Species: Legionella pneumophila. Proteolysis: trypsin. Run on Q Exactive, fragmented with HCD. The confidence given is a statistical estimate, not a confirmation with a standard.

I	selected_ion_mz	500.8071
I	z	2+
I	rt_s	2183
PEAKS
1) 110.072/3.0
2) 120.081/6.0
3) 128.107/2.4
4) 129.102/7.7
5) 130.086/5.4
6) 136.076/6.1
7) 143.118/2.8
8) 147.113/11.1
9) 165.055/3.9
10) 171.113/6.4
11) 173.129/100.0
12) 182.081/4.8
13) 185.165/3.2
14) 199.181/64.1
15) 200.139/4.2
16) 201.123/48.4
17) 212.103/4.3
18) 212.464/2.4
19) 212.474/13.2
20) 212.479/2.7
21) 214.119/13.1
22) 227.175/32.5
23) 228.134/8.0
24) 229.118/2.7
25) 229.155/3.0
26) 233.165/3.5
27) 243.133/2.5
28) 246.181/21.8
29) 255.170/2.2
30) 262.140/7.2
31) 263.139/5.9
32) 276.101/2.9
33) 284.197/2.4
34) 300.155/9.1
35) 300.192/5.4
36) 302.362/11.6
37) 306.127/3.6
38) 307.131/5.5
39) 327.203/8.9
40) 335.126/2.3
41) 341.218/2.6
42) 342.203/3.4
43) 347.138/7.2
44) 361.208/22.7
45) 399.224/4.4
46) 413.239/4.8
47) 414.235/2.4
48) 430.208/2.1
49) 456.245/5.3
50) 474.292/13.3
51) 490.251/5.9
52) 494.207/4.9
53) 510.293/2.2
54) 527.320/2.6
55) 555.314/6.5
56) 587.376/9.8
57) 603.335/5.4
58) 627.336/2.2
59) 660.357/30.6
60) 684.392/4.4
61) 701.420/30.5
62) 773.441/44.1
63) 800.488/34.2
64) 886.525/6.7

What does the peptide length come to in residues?
The peptide has 9 residues.

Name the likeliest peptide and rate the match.
SLVNIIDVK, 0.99

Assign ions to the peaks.
129.10 = y1-H2O, 130.09 = y1-NH3, 147.11 = y1, 173.13 = a2, 199.18 = internal II-CO, 200.14 = internal NI-CO, 201.12 = b2, 214.12 = internal VN, 227.18 = internal II, 228.13 = internal NI, 229.12 = internal ID, 229.16 = y2-NH3, 246.18 = y2, 300.19 = b3, 327.20 = internal LVN, 341.22 = internal NII, 342.20 = internal IID, 361.21 = y3, 414.24 = b4, 456.25 = internal NIID, 474.29 = y4, 510.29 = b5-NH3, 527.32 = b5, 587.38 = y5, 684.39 = y6-NH3, 701.42 = y6, 800.49 = y7

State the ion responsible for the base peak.
The peak at m/z 173.129 belongs to a2, i.e. the first 2 residues (SL), charge 1+, minus CO.

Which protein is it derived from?
TIGR02099 family protein (C3928_08820, A0A2S6EYC2), residues 912 to 920 (other genes whose proteins hold it: 5).